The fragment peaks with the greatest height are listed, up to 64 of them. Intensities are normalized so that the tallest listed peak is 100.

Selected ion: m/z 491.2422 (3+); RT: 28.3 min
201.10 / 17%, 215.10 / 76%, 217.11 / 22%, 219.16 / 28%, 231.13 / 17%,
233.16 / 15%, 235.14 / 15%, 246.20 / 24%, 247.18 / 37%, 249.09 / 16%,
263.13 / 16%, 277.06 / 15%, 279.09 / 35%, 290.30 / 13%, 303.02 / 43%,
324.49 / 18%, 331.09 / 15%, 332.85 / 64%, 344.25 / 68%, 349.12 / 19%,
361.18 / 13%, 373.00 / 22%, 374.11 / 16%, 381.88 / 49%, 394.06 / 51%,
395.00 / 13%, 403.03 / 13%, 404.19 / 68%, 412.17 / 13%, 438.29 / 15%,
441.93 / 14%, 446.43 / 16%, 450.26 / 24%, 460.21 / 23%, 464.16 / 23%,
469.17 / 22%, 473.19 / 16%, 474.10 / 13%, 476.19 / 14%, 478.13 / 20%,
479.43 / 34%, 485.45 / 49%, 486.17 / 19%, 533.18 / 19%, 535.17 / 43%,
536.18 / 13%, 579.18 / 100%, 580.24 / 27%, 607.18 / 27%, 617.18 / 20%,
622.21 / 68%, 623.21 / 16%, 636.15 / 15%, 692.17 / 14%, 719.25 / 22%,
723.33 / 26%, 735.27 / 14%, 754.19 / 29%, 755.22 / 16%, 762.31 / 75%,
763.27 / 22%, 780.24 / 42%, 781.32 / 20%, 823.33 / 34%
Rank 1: GKYDDIGTSMTGVK
Reliability: very strong, 99%
Mods: none | Formula: C62H102N16O23S | Precursor mass error: +1.6 ppm | Backbone bonds with an ion: 10 of 13 | Protein's organism: Bacillus subtilis | Observed mass: 1470.705 Da | Order not shown by the fragments: G1-Y3, V13-K14
Matched peaks:
mz,ion
579.18,b5
622.21,y6
404.19,y4
485.45,parent-H2O³⁺
535.17,y5
303.02,y3
780.24,y8
580.24,b5 13C
723.33,y7
246.20,y2
464.16,b4
469.17,b9²⁺
781.32,y8 13C
349.12,b3
623.21,y6 13C
331.09,b3-H2O
692.17,b6
290.30,b5²⁺
536.18,y5 13C

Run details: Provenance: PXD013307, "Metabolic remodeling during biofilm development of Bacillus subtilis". Sample from Bacillus subtilis subsp. subtilis NCIB 3610 = ATCC 6051 = DSM 10. Sample conditions: strain: NCIB 3610; material: pellicle biofilm cells; time: 28 h. Digested with trypsin. The technique used to fragment the peptides was HCD. Fragment m/z values are accurate only to about 0.5.